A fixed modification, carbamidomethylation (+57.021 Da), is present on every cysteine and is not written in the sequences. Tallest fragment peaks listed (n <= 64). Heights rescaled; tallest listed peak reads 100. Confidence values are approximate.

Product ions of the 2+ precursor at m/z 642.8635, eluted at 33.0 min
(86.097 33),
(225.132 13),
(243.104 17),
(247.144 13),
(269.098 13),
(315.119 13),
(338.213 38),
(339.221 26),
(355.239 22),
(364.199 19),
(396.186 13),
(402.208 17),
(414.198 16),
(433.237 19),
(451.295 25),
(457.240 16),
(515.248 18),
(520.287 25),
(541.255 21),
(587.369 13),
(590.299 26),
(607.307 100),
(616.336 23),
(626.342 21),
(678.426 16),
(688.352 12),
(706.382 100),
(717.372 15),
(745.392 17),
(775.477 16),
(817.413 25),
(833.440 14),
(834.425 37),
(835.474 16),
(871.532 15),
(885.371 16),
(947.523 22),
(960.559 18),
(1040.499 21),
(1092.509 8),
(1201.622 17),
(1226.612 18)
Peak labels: 433.237 y4, 520.287 y5 +S, 607.307 y6 +S, 706.382 y7 +V, 834.425 y8 +Q, 947.523 y9 +L, 338.213 b3 +[Gln->pyro-Glu]-QIL, 451.295 b4 +L, 678.426 b6 +QV, 688.352 y7-H2O, 817.413 y8-NH3, 835.474 b8-NH3, 355.239 LLQ internal, 86.097 imm. L/I
Sequence: [Gln->pyro-Glu]-QILLQVSSGTQK
Assignment confidence: 90%
Elemental formula: C56H97N15O19; Precursor mass error: +3.1 ppm; Intensity explained: 51%; Cleavages seen: 6 of 11; Protein match: Programmed cell death protein 5 (PDCD5, A0A6A5DTU1); Species: Schistosoma haematobium; Precursor neutral mass: 1283.712 Da; Order taken from the database: Q1-L3, G9-K12

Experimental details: Sample organism: Schistosoma haematobium. Experimental condition: run type: fraction series; strain: Egyptian strain; extract: OFFGEL fraction, trypsin digest; fraction: 21. Protease used: trypsin. The peptides were measured on TripleTOF 5600.